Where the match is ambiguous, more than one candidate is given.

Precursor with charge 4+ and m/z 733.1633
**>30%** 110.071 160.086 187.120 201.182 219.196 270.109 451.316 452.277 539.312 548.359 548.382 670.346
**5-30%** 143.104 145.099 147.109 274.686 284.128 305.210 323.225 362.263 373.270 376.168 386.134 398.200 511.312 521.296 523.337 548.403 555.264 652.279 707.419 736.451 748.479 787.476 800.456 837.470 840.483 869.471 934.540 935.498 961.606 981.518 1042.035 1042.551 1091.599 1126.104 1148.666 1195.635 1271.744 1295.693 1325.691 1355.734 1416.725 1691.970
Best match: [iTRAQ8plex]-FSMPTLK[iTRAQ8plex]GEGPDVDVSLPK[iTRAQ8plex] (99%)
Chemical formula: C111[13C]21H217N30[15N]3O38S | Calculated mass: 2928.6399 Da | Error: -5.4 ppm | Cleavages seen: 10 of 18 | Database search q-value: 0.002 | Taxon: Mus musculus | Order not fixed by the main ion series: P4-L6, G8-E9, G10-D14, S16-L17
Annotation: {"y2++": 274.686, "intact tag": 305.210, "y1": 451.316, "b1": 452.277, "a2": 511.312, "b2-H2O": 521.296, "b2": 539.312, "y2": 548.359, "b3": 670.346, "b7++": 707.419, "y4": 748.479, "b9++": 800.456, "b6": 981.518, "b14++": 1042.035, "b15++": 1091.599, "b16-H2O++": 1126.104}

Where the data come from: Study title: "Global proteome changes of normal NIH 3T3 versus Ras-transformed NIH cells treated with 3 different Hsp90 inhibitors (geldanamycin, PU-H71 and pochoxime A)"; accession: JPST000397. Taxon: Mus musculus. Experimental condition: material: cultured fibroblast cells; time: 24 h treatment; medium: DMEM with 10% fetal bovine serum; mixed in run: normal NIH-3T3 and Ras-transformed NIH-3T3 cells treated with vehicle (DMSO), geldanamycin, PU-H71 or pochoxime A. Enzyme: trypsin. The instrument was TripleTOF 5600.